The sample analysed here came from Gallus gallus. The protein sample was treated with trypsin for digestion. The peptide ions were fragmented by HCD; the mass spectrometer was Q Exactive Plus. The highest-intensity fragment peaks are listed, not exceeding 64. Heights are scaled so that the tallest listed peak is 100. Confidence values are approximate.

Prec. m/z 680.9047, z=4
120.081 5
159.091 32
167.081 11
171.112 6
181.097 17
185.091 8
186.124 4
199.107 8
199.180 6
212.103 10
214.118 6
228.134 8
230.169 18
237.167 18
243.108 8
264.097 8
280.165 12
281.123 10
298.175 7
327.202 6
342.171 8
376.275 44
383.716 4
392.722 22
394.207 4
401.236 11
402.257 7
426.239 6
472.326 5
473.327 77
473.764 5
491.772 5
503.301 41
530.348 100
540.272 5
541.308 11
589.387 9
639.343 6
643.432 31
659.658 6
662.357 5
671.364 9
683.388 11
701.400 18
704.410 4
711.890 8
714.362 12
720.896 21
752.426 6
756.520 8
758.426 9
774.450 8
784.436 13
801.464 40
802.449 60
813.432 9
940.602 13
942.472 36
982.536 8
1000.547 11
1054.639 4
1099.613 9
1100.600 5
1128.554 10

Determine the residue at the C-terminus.
It is lysine (K).

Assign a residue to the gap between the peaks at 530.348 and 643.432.
Peak-to-peak difference 113.084; matches leucine or isoleucine (L/I), residue mass 113.084.

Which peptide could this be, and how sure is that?
[TMT6plex]-TATPTTPTVQNVLINPSLIGPK[TMT6plex] - high

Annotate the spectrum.
530.348: y3
473.327: y2
802.449: b6
376.275: y1
503.301: b3
643.432: y4
701.400: b5
237.167: y2++
230.169: intact tag
181.097: int TP-H2O
784.436: b6-H2O
940.602: y7
280.165: int PTV-H2O
683.388: b5-H2O
1000.547: b8
167.081: int PS-H2O
212.103: int NP
1099.613: b9
228.134: int VQ
243.108: int QN
982.536: b8-H2O
199.107: int TP
756.520: y5
185.091: int PS
774.450: a6
298.175: int PTV
402.257: b2
639.343: int PTVQNV
171.112: int IG
327.202: int NVL
214.118: int NV
1054.639: y8
186.124: int NV-CO

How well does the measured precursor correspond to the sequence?
The error is +0.3 ppm, given a calculated m/z of 680.9045.